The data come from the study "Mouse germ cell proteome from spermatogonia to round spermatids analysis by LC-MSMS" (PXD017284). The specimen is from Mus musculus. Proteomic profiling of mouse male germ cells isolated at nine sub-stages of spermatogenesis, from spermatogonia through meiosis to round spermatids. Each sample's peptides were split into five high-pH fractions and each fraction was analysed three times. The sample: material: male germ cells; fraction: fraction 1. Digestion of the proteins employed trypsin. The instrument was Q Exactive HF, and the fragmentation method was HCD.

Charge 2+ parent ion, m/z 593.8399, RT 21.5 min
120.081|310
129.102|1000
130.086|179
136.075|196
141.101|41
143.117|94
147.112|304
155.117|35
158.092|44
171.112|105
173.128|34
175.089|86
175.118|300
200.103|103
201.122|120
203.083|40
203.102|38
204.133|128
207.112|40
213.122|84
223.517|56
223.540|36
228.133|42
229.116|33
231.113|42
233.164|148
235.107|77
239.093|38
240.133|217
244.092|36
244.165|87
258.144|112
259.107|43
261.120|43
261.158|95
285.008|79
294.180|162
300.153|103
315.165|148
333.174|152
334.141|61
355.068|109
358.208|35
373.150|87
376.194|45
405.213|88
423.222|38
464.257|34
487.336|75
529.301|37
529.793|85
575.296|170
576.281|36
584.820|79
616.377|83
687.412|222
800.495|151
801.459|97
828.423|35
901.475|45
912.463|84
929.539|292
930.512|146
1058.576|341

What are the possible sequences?
  KEELAEALRK (near certain)

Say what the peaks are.
129.102	y1-H2O
130.086	y1-NH3
147.112	y1
240.133	b2-H2O
258.144	b2
487.336	y4
529.793	y9++
616.377	y5
687.412	y6
800.495	y7
929.539	y8
1058.576	y9

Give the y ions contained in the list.
y1, y4, y5, y6, y7, y8 and y9.

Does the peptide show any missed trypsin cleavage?
The missed-cleavage count is 2, with no cut after K1 and R9.

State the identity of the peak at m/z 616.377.
Ion y5 is the peak at m/z 616.377: the last 5 residues (EALRK), charge 1+.

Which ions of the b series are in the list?
b2.